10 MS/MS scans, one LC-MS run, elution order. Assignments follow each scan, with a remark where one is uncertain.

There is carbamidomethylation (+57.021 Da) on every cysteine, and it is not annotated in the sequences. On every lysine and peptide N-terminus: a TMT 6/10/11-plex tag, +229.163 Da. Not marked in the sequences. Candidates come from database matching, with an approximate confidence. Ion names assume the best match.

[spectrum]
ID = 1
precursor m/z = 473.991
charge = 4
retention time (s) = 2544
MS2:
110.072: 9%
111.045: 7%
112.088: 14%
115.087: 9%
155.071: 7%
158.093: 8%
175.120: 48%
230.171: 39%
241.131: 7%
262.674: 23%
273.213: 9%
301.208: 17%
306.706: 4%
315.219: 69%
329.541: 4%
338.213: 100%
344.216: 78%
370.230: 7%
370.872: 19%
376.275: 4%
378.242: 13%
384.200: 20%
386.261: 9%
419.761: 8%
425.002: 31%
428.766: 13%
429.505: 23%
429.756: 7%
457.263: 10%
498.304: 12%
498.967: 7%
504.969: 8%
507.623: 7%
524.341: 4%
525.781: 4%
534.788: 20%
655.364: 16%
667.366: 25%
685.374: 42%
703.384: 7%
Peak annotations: 175.12 (y1), 315.22 (y3(2+)), 370.87 (y7(3+)), 301.21 (b1), 158.09 (y1-NH3), 306.71 (y3-NH3(2+)), 378.24 (y5-H3PO4(2+)), 370.23 (b2-H3PO4), 457.26 (b3-H3PO4), 685.37 (b5-H3PO4), 273.21 (a1), 112.09 (R-NH3 immonium), 230.17 (cleaved tag)
ID: AS[Phospho]SLDTRGS[Phospho]PKR (likely, 65%) or ASS[Phospho]LDTRGS[Phospho]PKR (unlikely, 20%) or ASSLDT[Phospho]RGS[Phospho]PKR (unlikely, 5%)
The doubt is over which residue is modified.

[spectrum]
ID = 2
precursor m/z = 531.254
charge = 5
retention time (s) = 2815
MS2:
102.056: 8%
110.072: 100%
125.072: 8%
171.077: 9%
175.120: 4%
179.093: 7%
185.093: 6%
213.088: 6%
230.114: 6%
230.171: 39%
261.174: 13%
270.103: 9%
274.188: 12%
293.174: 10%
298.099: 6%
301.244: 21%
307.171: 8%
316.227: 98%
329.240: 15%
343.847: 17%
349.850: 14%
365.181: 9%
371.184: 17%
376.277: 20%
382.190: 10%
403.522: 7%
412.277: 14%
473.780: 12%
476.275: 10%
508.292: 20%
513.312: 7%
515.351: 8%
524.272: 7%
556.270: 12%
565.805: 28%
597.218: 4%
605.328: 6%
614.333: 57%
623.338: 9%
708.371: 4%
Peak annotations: 376.28 (y1), 316.23 (y3(2+)), 473.78 (y6(2+)), 329.24 (b1), 476.28 (b2), 307.17 (b3(2+)), 515.35 (y2-NH3), 508.29 (y7-H3PO4(2+)), 565.81 (y8-H3PO4(2+)), 614.33 (y9-H3PO4(2+)), 708.37 (y11-H3PO4(2+)), 412.28 (b2-CH4SO), 301.24 (a1), 185.09 (int PD-CO), 213.09 (int PD), 230.11 (int TQ), 270.10 (int CH-CO), 298.10 (int CH), 102.06 (E immonium), 110.07 (H immonium), 230.17 (cleaved tag)
ID: VM[Oxidation]HTQCHSTPDS[Phospho]AEDVRK (probable, 90%) or VM[Oxidation]HTQCHST[Phospho]PDSAEDVRK (unlikely, 5%)
The doubt is over which residue is modified.
Molecular formula: C100[13C]8H177N30[15N]2O39PS2

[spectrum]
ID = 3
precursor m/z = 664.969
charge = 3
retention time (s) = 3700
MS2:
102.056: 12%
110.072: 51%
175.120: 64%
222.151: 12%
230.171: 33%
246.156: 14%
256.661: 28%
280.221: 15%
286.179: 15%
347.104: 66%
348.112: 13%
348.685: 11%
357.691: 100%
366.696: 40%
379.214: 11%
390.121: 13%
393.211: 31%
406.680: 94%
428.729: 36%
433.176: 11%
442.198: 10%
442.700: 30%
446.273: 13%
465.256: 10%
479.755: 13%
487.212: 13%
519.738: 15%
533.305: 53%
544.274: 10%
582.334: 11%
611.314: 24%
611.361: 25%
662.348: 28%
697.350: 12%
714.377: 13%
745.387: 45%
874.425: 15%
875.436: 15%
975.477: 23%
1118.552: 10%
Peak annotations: 175.12 (y1), 246.16 (y2), 446.27 (y4), 533.31 (y5), 662.35 (y6), 222.15 (b2(2+)), 406.68 (b5(2+)), 442.20 (b6(2+)), 745.39 (y7-CH4SO), 874.43 (y8-CH4SO), 975.48 (y9-CH4SO), 256.66 (b3-H3PO4(2+)), 714.38 (b5-H3PO4), 357.69 (b5-H3PO4(2+)), 393.21 (b6-H3PO4(2+)), 428.73 (b7-H3PO4(2+)), 102.06 (E immonium), 230.17 (cleaved tag), 875.44 (y8-CH4SO M+1)
ID: RGS[Phospho]SDAATEM[Oxidation]ESLSAR (probable, 90%) or RGSS[Phospho]DAATEM[Oxidation]ESLSAR (unlikely, 10%)
The doubt is over which residue is modified.
Molecular formula: C72[13C]4H131N23[15N]O34PS

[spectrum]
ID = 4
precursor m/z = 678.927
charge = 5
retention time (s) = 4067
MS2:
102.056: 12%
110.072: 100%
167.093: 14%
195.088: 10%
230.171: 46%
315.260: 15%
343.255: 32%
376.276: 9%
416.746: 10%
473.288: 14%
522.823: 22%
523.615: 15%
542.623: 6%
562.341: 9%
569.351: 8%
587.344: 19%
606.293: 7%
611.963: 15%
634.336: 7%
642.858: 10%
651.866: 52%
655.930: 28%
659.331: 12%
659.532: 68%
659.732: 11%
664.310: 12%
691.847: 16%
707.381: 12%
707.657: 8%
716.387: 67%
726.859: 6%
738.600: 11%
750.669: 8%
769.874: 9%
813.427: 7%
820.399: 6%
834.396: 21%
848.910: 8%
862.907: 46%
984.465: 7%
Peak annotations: 376.28 (y1), 562.34 (y3), 416.75 (y6(2+)), 473.29 (y7(2+)), 522.82 (y8(2+)), 587.34 (y9(2+)), 651.87 (y10(2+)), 716.39 (y11(2+)), 523.62 (y12(3+)), 813.43 (y13(2+)), 542.62 (y13(3+)), 343.26 (b1), 569.35 (b3), 634.34 (b10(2+)), 691.85 (b11(2+)), 642.86 (y10-H2O(2+)), 707.38 (y11-H2O(2+)), 769.87 (b13-H3PO4(2+)), 834.40 (b14-H3PO4(2+)), 862.91 (b15-H3PO4(2+)), 315.26 (a1), 659.33 (prec-H3PO4(5+)), 167.09 (int GH-CO), 195.09 (int GH), 102.06 (E immonium), 110.07 (H immonium), 230.17 (cleaved tag)
ID: LPENGGNRAEDSS[Phospho]EGHEEEVLGGRGEK (possible, 55%) or LPENGGNRAEDS[Phospho]SEGHEEEVLGGRGEK (possible, 45%)
The doubt is over which residue is modified.

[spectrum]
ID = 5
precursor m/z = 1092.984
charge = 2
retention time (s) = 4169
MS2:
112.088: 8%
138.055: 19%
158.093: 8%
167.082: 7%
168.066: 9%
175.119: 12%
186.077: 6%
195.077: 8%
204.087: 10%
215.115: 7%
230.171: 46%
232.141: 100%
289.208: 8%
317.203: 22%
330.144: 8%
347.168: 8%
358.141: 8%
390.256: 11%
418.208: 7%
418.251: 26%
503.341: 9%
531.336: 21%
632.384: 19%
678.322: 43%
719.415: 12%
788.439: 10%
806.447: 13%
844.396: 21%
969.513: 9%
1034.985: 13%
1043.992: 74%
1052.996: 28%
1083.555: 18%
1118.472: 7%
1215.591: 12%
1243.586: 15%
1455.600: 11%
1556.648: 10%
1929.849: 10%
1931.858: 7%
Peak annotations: 175.12 (y1), 232.14 (y2), 347.17 (y3), 418.21 (y4), 678.32 (y6), 317.20 (b1), 418.25 (b2), 531.34 (b3), 632.38 (b4), 719.42 (b5), 806.45 (b6), 969.51 (b7), 1083.56 (b8), 1243.59 (b9), 158.09 (y1-NH3), 215.12 (y2-NH3), 330.14 (y3-NH3), 844.40 (y8-H3PO4), 1118.47 (y10-H3PO4), 1455.60 (y13-H3PO4), 1556.65 (y14-H3PO4), 788.44 (b6-H2O), 289.21 (a1), 390.26 (a2), 503.34 (a3), 1215.59 (a9), 1043.99 (prec-H3PO4(2+)), 112.09 (R-NH3 immonium), 230.17 (cleaved tag)
ID: STLTSSYNCPS[Phospho]PYADGR (confident, 99%)
Molecular formula: C86[13C]4H139N23[15N]O35PS

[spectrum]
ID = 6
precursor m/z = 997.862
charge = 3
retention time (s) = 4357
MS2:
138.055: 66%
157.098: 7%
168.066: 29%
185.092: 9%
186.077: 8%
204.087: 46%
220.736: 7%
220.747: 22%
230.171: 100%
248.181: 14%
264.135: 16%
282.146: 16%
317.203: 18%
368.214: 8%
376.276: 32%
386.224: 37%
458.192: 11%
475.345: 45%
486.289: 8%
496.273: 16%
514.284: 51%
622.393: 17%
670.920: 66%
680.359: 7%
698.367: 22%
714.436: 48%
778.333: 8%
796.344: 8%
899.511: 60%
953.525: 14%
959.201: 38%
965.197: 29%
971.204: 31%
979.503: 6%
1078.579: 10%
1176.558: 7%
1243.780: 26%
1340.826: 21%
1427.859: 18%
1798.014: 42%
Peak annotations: 376.28 (y1), 475.35 (y2), 1243.78 (y7), 622.39 (y7(2+)), 1340.83 (y8), 670.92 (y8(2+)), 1427.86 (y9), 714.44 (y9(2+)), 1798.01 (y13), 899.51 (y13(2+)), 317.20 (b1), 796.34 (b5), 386.22 (b2-H3PO4), 514.28 (b3-H3PO4), 698.37 (b5-H3PO4), 778.33 (b5-H2O), 1176.56 (b9-H2O), 965.20 (prec-H3PO4(3+)), 157.10 (int PS-CO), 185.09 (int PS), 264.14 (int PSP-H2O), 282.15 (int PSP), 458.19 (int PASDS), 230.17 (cleaved tag)
ID: SS[Phospho]QPSPTTVPASDSPPAKQDVK (probable, 85%)
Molecular formula: C118[13C]12H215N29[15N]3O45P

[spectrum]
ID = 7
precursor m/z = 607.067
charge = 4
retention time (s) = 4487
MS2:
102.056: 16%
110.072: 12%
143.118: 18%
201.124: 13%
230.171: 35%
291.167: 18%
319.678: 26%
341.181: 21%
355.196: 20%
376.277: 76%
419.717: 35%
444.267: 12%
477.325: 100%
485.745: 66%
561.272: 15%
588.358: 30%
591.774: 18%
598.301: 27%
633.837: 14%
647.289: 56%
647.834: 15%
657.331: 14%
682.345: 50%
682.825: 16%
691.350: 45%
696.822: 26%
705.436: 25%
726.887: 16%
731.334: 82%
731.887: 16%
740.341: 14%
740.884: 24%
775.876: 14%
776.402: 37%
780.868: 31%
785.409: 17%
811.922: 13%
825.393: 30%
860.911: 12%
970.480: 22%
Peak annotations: 376.28 (y1), 477.33 (y2), 705.44 (y4), 561.27 (b3), 647.29 (b9(2+)), 696.82 (b10(2+)), 740.34 (b11(2+)), 825.39 (b13(2+)), 860.91 (b14(2+)), 588.36 (y3-H2O), 970.48 (b7-H3PO4), 485.75 (b7-H3PO4(2+)), 598.30 (b9-H3PO4(2+)), 647.83 (b10-H3PO4(2+)), 691.35 (b11-H3PO4(2+)), 731.33 (b11-H2O(2+)), 740.88 (b12-H3PO4(2+)), 780.87 (b12-H2O(2+)), 776.40 (b13-H3PO4(2+)), 811.92 (b14-H3PO4(2+)), 102.06 (E immonium), 230.17 (cleaved tag)
ID: SEDRPSS[Phospho]PQVSVAAVETK (likely, 80%) or SEDRPS[Phospho]SPQVSVAAVETK (unlikely, 20%)
The doubt is over which residue is modified.

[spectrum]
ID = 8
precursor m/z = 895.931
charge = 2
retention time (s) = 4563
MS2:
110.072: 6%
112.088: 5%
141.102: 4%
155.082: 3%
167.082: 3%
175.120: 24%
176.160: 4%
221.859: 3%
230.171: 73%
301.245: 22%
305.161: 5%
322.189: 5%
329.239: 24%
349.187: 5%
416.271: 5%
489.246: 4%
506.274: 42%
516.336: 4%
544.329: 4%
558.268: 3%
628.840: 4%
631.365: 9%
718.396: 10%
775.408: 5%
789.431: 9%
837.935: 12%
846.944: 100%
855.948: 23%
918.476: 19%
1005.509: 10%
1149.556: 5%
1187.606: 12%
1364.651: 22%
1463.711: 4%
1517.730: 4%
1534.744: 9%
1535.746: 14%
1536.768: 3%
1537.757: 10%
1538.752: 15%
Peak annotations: 175.12 (y1), 322.19 (y2), 506.27 (y4), 329.24 (b1), 416.27 (b2), 544.33 (b3), 631.37 (b4), 718.40 (b5), 789.43 (b6), 918.48 (b7), 1005.51 (b8), 305.16 (y2-NH3), 489.25 (y4-NH3), 775.41 (y7-H3PO4), 1149.56 (y11-H3PO4), 1187.61 (b10-H3PO4), 301.25 (a1), 516.34 (a3), 846.94 (prec-H3PO4(2+)), 112.09 (R-NH3 immonium), 230.17 (cleaved tag)
ID: VSQSSAESLS[Phospho]PSFR (confident, 99%)
Molecular formula: C70[13C]4H121N19[15N]O29P

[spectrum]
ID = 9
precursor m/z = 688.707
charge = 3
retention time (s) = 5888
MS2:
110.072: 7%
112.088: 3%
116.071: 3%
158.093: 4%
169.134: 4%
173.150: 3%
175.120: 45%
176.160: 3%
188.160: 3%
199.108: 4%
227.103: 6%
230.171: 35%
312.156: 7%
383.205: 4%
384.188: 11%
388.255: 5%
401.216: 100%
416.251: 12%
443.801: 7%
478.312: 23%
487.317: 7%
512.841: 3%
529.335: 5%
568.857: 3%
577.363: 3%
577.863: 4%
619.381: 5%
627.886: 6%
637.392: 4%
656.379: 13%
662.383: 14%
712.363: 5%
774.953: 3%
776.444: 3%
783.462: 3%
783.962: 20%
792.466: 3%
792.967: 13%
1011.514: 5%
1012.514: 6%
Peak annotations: 175.12 (y1), 401.22 (y3), 712.36 (y6), 1011.51 (y9), 416.25 (b1), 529.34 (b2), 443.80 (b3(2+)), 158.09 (y1-NH3), 383.21 (y3-H2O), 384.19 (y3-NH3), 478.31 (b4-H3PO4(2+)), 577.36 (b6-H3PO4(2+)), 627.89 (b7-H3PO4(2+)), 783.46 (b10-H3PO4(2+)), 388.26 (a1), 199.11 (int PT), 227.10 (int PE), 312.16 (int PVD), 112.09 (R-NH3 immonium), 230.17 (cleaved tag), 577.86 (b6-H3PO4(2+) M+1), 1012.51 (y9 M+1)
ID: WLKS[Phospho]PTTPVDPER (probable, 95%)
Molecular formula: C85[13C]8H149N20[15N]2O28P

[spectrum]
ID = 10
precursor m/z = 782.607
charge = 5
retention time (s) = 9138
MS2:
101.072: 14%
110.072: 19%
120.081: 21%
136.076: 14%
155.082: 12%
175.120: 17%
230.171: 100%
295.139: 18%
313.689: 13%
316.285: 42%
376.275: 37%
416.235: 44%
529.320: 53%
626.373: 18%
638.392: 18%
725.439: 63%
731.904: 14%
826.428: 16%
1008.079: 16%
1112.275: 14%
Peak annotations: 376.28 (y1), 638.39 (y7(2+)), 1008.08 (y14(2+)), 416.24 (b2), 529.32 (b3), 626.37 (b4), 725.44 (b5), 101.07 (Q immonium), 230.17 (cleaved tag)
ID: ADLPVIT[Phospho]IDPASPQS[Phospho]PESVDLVNEELKGK (unlikely, 35%) or ADLPVIT[Phospho]IDPAS[Phospho]PQSPESVDLVNEELKGK (unlikely, 30%) or ADLPVITIDPAS[Phospho]PQS[Phospho]PESVDLVNEELKGK (unlikely, 25%)
The doubt is over which residue is modified.

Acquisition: Species of origin: Mus musculus. Recorded for this sample: method: TMT labelled, phosphopeptide enrichment, LC-MS/MS. The proteins had been digested by trypsin. Fragmentation = HCD.